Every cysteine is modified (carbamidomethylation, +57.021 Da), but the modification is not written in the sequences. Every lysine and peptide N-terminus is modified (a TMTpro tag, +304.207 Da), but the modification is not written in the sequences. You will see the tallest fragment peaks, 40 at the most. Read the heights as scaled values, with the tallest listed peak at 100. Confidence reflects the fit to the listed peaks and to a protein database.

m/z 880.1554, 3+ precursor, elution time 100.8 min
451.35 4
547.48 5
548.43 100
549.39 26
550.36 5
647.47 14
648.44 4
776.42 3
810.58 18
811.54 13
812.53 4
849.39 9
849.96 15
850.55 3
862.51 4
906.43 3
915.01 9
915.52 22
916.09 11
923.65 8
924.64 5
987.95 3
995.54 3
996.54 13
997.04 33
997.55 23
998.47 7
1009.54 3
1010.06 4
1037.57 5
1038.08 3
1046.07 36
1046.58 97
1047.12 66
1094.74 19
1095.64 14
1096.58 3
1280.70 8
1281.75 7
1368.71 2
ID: FASLNSAVWSGGSFIYVPK
Assignment confidence: confident
Mass error: -0.3 ppm; Share of listed intensity explained: 43%; Backbone bonds with an ion: 7 of 18; Species: Streptomyces formicae; Measured neutral mass: 2637.444 Da; Order not shown by the fragments: F1-A7, V8-W9, S10-F14
Explained peaks: 548.43 y2 | 1046.07 b17 2+ | 549.39 y2 iso1 | 1094.74 b8 or b18 2+ | 810.58 y4 | 647.47 y3 | 996.54 b16 2+ | 915.01 b15 2+ | 923.65 y5 | 1280.70 b9 | 1281.75 b9 iso1 | 451.35 y1 | 648.44 y3 iso1 | 995.54 b7

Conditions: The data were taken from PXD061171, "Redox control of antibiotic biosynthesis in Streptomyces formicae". The sample under study is from Streptomyces formicae. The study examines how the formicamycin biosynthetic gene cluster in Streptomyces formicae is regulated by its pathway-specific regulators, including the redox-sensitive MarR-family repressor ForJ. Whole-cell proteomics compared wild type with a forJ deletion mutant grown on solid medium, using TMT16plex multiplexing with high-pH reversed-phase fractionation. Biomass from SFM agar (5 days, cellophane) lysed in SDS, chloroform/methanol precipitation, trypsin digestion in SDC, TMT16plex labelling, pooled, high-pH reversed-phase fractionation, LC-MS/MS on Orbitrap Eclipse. Proteolysis was carried out with trypsin. Run on Orbitrap Eclipse, fragmented with CID. Fragment masses are of low resolution, good to about 0.5 m/z.